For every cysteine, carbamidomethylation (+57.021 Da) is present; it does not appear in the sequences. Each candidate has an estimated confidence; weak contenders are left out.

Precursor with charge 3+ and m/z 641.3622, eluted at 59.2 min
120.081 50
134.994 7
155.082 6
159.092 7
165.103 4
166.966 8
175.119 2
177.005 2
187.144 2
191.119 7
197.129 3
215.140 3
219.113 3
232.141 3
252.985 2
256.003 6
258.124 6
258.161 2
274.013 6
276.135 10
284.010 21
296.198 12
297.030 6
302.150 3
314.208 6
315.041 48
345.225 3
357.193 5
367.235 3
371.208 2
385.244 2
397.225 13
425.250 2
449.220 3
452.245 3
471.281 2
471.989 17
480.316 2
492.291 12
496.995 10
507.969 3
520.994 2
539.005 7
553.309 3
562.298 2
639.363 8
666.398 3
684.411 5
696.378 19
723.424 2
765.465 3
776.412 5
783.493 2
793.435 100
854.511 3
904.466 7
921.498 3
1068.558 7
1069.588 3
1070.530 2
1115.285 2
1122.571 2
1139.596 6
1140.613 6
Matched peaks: y(7)+ at 793.435, F immonium at 120.081, y(6)+ at 696.378, y(7)++ at 397.225, b(3)-H2O+ at 296.198, y(4)+ at 492.291, internal FQ at 276.135, y(5)+ at 639.363, internal AF-CO at 191.119, W immonium at 159.092, y(9)+ at 1068.558, y(8)-NH3+ at 904.466, internal AW at 258.124, b(3)+ at 314.208, internal PG at 155.082, y(10)+ at 1139.596, b(6)+ at 684.411, internal AWV at 357.193, y(7)-NH3+ at 776.412, b(8)+ at 854.511, b(7)-H2O+ at 765.465, y(8)+ at 921.498, internal AF at 219.113, b(2)-H2O+ at 197.129, b(6)-H2O+ at 666.398, y(2)+ at 232.141, y(3)+ at 345.225, internal PGFF at 449.220, b(2)+ at 215.140, internal PGF at 302.150, y(10)-NH3+ at 1122.571, a(2)+ at 187.144, y(1)+ at 175.119, b(5)-H2O+ at 480.316, internal TVLA at 385.244, internal LAW at 371.208
Candidates, best first:
1) LTVLAWVAFQPGFFLGR	high
Theoretical neutral mass: 1921.0614 Da | Precursor mass error: +1.7 ppm | Intensity explained: 65% | Bonds covered: 13 of 16 | Precursor neutral mass: 1921.065 Da

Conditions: Source organism: Homo sapiens. The protein sample was treated with trypsin for digestion. Fragmentation: HCD.